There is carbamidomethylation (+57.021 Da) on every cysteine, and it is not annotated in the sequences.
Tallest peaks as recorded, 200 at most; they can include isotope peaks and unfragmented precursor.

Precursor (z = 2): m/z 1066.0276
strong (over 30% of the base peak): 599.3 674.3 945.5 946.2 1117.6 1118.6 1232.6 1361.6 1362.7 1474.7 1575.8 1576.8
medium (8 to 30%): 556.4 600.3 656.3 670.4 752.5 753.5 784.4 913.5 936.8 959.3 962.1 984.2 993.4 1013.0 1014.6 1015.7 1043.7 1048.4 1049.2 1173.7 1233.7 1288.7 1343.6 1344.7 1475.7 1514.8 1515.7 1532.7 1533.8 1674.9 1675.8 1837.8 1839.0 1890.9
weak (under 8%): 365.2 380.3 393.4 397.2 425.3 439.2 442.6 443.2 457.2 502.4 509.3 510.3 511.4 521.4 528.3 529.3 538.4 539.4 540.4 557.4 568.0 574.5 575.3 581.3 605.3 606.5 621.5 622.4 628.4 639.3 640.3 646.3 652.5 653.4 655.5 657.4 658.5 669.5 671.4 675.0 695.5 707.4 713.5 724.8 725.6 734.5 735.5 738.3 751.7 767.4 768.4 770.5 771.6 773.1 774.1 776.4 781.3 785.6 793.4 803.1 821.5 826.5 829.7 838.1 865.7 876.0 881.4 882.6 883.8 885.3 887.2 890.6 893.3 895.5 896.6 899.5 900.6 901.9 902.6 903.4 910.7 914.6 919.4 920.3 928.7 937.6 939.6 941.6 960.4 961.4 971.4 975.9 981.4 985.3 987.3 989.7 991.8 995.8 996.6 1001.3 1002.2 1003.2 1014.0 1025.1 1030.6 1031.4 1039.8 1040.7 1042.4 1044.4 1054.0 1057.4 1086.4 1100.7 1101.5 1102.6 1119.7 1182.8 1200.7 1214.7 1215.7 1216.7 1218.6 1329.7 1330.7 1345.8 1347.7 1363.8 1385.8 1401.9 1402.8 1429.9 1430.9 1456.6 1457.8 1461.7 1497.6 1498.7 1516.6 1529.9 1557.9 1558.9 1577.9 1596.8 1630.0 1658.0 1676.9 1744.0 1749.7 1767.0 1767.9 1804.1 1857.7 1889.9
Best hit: IQSQVTIEDGFENAPHAFK
Match confidence: 0.99
Runners-up: none
Modified residues: none
Formula: C95H143N25O31
Calculated mass: 2130.0382 Da
Explained intensity: 55%
Bonds covered: 14 of 18
From protein: Uncharacterized protein (NWMN_2091, A0A0H3KI57)
Precursor neutral mass: 2130.041 Da
Order taken from the database: I1-Q2, S3-Q4, G10-F11, F18-K19
Peak labels:
- y3, 365.2
- b4-H2O, 439.2
- b4, 457.2
- y4, 502.4
- a5, 528.3
- b5-H2O, 538.4
- b5, 556.4
- b5+i, 557.4
- y5-H2O, 581.3
- y5, 599.3
- y5+i, 600.3
- b6-H2O, 639.3
- y6, 670.4
- y6+i, 671.4
- b7-H2O, 752.5
- y7-NH3, 767.4
- b7, 770.5
- b7+i, 771.6
- y7, 784.4
- y7+i, 785.6
- b8-H2O, 881.4
- y8-H2O, 895.5
- b8, 899.5
- y8, 913.5
- y8+i, 914.6
- y17^2, 945.5
- b9-H2O, 996.6
- b9, 1014.6
- b9+i, 1015.7
- y10, 1117.6
- y10+i, 1118.6
- b11-H2O, 1200.7
- b11, 1218.6
- y11, 1232.6
- y11+i, 1233.7
- b12-H2O, 1329.7
- y12-H2O, 1343.6
- b12, 1347.7
- y12, 1361.6
- y12+i, 1362.7
- b13, 1461.7
- y13, 1474.7
- y13+i, 1475.7
- b14-H2O, 1514.8
- b14, 1532.7
- b14+i, 1533.8
- y14, 1575.8
- y14+i, 1576.8
- y15, 1674.9
- y15+i, 1675.8
- b17, 1837.8
- y17, 1889.9
- y17+i, 1890.9

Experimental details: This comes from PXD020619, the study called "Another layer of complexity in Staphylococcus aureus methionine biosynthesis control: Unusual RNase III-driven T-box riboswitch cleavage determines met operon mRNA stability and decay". The sample material stems from Staphylococcus aureus subsp. aureus str. Newman. Sample details: strain: Newman; material: cells; medium: chemically defined medium without methionine; treatment: methionine addition after methionine deprivation; dose: 10 mM methionine; time: 60 min after methionine addition; method: Orbitrap Elite, label-free. Digested with trypsin. Method used for fragmentation: CID. The fragment scans are low resolution (about ±0.5 m/z).